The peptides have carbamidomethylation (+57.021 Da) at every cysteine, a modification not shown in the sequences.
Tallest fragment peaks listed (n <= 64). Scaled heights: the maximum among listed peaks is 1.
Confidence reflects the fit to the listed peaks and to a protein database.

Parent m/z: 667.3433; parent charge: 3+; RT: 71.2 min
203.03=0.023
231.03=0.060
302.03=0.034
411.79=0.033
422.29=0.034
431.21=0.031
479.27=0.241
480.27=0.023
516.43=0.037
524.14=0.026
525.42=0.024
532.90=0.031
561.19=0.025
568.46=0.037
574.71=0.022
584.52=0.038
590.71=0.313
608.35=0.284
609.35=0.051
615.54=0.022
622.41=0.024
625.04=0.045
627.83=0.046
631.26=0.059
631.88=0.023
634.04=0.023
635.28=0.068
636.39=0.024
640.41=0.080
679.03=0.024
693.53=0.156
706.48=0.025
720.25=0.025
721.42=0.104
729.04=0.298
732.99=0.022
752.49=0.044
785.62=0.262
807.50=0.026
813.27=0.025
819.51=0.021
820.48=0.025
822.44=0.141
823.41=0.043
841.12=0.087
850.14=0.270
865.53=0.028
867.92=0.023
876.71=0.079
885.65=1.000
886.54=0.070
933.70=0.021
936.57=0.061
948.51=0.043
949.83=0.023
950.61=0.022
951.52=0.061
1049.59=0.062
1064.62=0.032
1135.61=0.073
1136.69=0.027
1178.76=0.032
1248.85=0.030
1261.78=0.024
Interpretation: none found
Observed mass: 1999.008 Da

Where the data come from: The study covers Mus musculus and Rattus norvegicus. Recorded for this sample: material: brain membrane fraction; treatment: affinity purification with anti-TAFA2; method: Orbitrap Elite, CID top10. enzyme=trypsin. Dissociation method: CID. MS2 resolution: low (0.5 m/z tolerance).